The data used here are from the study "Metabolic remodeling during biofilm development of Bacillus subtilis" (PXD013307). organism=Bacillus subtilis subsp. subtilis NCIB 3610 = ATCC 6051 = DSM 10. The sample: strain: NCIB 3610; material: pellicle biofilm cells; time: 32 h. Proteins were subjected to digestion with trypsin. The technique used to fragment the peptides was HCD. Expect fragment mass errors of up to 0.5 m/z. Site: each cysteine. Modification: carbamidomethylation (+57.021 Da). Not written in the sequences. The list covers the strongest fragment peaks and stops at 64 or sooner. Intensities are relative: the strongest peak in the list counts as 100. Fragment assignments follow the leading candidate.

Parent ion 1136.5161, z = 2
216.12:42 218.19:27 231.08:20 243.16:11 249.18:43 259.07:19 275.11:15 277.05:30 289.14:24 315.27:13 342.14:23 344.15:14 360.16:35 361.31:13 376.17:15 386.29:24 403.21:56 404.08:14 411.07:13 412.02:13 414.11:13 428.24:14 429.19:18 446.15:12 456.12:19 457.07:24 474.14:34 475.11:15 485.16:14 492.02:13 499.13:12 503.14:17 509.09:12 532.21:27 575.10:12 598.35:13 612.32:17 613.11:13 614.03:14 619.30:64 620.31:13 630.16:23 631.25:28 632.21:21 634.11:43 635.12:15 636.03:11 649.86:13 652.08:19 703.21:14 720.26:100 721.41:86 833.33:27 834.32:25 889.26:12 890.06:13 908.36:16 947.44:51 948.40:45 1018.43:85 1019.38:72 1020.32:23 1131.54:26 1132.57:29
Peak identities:
| m/z | ion |
|---|---|
| 218.19 | y2 |
| 289.14 | y3 |
| 403.21 | y4 |
| 532.21 | y5 |
| 619.30 | y6 |
| 720.26 | y7 |
| 833.33 | y8 |
| 947.44 | y9 |
| 1018.43 | y10 |
| 1131.54 | y11 |
| 277.05 | b2 |
| 492.02 | b4 |
| 652.08 | b5 |
| 259.07 | b2-H2O |
| 360.16 | b3-H2O |
| 474.14 | b4-H2O |
| 634.11 | b5-H2O |
| 908.36 | b7-NH3 |
| 249.18 | a2 |
| 404.08 | y4 isotope |
| 620.31 | y6 isotope |
Rank 1: EFTNCSWTDIANITSENAAK
P(correct): 99%
Chemical formula: C96H146N26O36S
Precursor error: +2.8 ppm
Cleavages seen: 13 of 19
From protein: N-acetylglucosamine-6-phosphate deacetylase (nagA, O34450)
Species: Bacillus subtilis
Residues the ladder does not order: E1-F2, T3-N4, S6-D9, A19-K20